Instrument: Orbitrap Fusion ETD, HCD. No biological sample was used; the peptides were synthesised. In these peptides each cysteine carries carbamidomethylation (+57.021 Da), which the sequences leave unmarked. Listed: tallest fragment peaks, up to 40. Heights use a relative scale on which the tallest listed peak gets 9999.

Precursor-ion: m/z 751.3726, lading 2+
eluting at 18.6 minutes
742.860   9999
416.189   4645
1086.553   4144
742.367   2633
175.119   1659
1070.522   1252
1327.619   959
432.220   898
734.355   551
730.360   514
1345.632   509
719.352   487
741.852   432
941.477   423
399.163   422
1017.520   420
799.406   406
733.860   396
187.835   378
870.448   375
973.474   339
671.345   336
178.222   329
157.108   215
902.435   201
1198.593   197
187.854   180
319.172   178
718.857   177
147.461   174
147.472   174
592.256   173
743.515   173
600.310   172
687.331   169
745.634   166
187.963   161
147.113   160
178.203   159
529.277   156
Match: RSGDLAAQAAEQER
Reliability: confident, 99%
Mods: none | Formula: C59H100N22O24 | Precursor error: +1.7 ppm | Explained intensity: 84% | Cleavages seen: 11 of 13 | Precursor neutral mass: 1500.731 Da
Labelled peaks:
y(1)-H2O+ 157.108
y(1)+ 175.119
b(4)-NH3+ 399.163
b(4)+ 416.189
y(3)+ 432.220
b(5)+ 529.277
b(6)+ 600.310
b(7)+ 671.345
prec-H2O++ 742.367
prec-NH3++ 742.860
b(8)+ 799.406
b(9)+ 870.448
y(8)+ 902.435
b(10)+ 941.477
y(9)+ 973.474
b(11)+ 1070.522
y(10)+ 1086.553
b(12)+ 1198.593
b(13)+ 1327.619
y(13)+ 1345.632